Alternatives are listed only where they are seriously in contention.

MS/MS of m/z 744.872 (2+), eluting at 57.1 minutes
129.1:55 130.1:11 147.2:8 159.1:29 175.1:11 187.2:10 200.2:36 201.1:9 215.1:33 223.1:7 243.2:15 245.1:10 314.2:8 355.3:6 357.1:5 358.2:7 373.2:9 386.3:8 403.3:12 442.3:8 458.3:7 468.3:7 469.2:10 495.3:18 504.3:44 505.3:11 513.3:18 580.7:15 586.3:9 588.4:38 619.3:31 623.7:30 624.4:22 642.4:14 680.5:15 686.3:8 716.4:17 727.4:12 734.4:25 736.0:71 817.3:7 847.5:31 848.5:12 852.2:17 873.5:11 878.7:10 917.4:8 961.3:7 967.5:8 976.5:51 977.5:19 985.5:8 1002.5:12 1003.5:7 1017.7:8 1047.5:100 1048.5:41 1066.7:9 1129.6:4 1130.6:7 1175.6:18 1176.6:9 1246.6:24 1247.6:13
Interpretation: EIAKAELDDTPMR (prob. 0.99)
Modified residues: none
Formula: C62H105N17O23S
Cleavages seen: 11 of 12
Taxon: Homo sapiens
Precursor neutral mass: 1487.729 Da
Peptide ends: one end was not made by the enzyme
Interpreted peaks: 175.1 y1; 403.3 y3; 504.3 y4; 619.3 y5; 734.4 y6; 847.5 y7; 976.5 y8; 1047.5 y9; 1175.6 y10; 588.4 y10 2+; 1246.6 y11; 623.7 y11 2+; 680.5 y12 2+; 243.2 b2; 314.2 b3; 442.3 b4; 513.3 b5; 642.4 b6; 985.5 b9; 386.3 y3-NH3; 495.3 b5-H2O; 624.4 b6-H2O; 967.5 b9-H2O; 215.1 a2; 727.4 a7; 736.0 precursor-H2O 2+; 505.3 y4 isotope; 848.5 y7 isotope; 977.5 y8 isotope; 1048.5 y9 isotope; 1176.6 y10 isotope; 1247.6 y11 isotope

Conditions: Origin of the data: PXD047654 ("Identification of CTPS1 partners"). Organism: Homo sapiens. Proteins were subjected to digestion with trypsin. Tandem mass spectra were obtained on Orbitrap Fusion by means of HCD fragmentation. Fragments were measured at unit resolution, so match them within 0.5 m/z.